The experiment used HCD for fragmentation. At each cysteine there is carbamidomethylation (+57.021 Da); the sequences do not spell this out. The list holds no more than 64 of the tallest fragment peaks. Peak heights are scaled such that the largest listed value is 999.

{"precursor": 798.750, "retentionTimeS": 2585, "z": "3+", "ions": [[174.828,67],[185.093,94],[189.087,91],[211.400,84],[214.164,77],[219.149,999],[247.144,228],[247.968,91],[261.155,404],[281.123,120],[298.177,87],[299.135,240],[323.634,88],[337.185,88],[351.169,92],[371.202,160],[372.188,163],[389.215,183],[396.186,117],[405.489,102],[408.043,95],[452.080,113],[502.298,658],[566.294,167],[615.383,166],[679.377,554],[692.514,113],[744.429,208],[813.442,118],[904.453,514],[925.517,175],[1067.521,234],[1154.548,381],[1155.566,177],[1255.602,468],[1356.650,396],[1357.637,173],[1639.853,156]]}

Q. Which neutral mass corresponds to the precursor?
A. M = (m/z − 1.00728) × 3 = 2393.228 Da.

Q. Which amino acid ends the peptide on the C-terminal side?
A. Lysine, K.

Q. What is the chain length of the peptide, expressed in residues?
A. Residues: 21.

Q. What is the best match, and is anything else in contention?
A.
1) FVPSNPIGILTTSYCELLQNK (very strong)

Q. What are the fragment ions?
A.
internal PS 185.093
internal TS 189.087
a2 219.149
b2 247.144
y2 261.155
internal PSN-H2O 281.123
internal PSN 299.135
y3-H2O 371.202
y3-NH3 372.188
y3 389.215
internal PSNP 396.186
y4 502.298
internal PSNPIG 566.294
y5 615.383
y6 744.429
y7 904.453
b9 925.517
y8 1067.521
y9 1154.548
y10 1255.602
y11 1356.650
y14 1639.853

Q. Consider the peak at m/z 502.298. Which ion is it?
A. mz=502.298; ion=y4; description=the last 4 residues (LQNK), charge 1+

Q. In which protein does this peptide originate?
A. Protein phosphatase PTC7 homolog (PPTC7, Q8NI37), residues 110 to 130.